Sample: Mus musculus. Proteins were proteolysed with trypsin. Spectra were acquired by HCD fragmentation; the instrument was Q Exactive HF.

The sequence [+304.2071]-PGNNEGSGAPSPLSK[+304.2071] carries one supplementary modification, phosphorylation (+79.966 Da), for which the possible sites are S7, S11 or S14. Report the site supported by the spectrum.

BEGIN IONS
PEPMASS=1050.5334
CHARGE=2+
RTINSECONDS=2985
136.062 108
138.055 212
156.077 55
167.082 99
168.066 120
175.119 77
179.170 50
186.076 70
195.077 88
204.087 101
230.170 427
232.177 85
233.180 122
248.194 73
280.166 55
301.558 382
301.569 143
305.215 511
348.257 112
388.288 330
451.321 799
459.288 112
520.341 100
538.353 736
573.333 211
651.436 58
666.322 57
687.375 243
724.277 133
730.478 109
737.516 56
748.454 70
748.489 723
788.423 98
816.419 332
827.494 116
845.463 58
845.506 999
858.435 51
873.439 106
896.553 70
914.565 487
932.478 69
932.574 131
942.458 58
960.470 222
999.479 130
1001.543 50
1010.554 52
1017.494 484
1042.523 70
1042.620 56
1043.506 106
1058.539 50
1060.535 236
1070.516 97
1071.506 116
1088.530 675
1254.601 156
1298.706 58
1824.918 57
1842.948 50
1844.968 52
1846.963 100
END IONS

ion(s): y2+ at 538.353, y3+ at 651.436 and y4+ at 748.489 | fits: S11 | does not fit: S14. There is a fit between b7+ at 960.470, b8+ at 1017.494 and b9+ at 1088.530 and S11, and none between b7+ at 960.470, b8+ at 1017.494 and b9+ at 1088.530 and S7. The modified residue is S11: [+304.2071]-PGNNEGSGAPS[+79.9663]PLSK[+304.2071].

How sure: high
Peak annotations:
451.321  y1+
538.353  y2+
651.436  y3+
748.489  y4+
459.288  b2+
573.333  b3+
687.375  b4+
816.419  b5+
873.439  b6+
960.470  b7+
1017.494  b8+
1088.530  b9+
520.341  y2-H2O+
730.478  y4-H2O+
914.565  y6-H3PO4+
1042.620  y8-H3PO4+
942.458  b7-H2O+
999.479  b8-H2O+
1070.516  b9-H2O+
1071.506  b9-NH3+
1254.601  b11-H3PO4+
788.423  a5+
932.478  a7+
1060.535  a9+
1001.543  p-H3PO4++
305.215  whole tag